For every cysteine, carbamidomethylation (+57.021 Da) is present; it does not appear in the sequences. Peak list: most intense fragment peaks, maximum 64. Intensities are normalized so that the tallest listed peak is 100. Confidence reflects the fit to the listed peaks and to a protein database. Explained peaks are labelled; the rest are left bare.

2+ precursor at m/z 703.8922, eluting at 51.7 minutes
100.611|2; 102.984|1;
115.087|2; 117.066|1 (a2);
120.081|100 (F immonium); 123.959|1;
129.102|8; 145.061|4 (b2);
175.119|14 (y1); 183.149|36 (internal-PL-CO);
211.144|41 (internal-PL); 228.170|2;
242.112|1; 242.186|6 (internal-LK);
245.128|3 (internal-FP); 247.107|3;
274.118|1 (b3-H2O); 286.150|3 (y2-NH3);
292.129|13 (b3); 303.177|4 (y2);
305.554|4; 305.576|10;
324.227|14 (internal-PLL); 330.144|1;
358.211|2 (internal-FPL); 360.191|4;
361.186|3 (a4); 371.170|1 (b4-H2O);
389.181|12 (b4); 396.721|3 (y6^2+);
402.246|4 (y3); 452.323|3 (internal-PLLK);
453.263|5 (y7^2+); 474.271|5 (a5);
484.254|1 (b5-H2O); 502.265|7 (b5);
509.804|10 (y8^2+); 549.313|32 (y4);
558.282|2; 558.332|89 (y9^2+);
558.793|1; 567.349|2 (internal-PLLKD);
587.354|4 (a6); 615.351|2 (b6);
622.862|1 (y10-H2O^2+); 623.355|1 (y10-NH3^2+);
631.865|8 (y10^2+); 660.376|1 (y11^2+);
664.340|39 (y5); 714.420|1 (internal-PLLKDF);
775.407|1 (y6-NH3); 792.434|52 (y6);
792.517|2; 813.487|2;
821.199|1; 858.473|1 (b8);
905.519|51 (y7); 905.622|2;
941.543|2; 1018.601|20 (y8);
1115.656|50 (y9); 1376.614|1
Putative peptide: SGFPLLKDFVQR - very high, 99%
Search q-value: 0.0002 | From protein: Collagen alpha-3(VI) chain (Col6a3, E9PWQ3) | Organism: Mus musculus | Precursor neutral mass: 1405.770 Da | Stretches of unproven order: none

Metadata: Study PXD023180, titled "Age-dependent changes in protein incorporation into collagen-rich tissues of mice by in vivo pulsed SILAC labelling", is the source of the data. Biological source: Mus musculus. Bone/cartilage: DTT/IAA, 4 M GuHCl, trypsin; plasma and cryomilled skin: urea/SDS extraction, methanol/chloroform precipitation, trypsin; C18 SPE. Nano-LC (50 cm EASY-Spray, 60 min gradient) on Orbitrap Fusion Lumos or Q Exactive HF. Sample conditions: treatment: pulsed SILAC heavy lysine diet. The digestion used trypsin. Fragmented by HCD.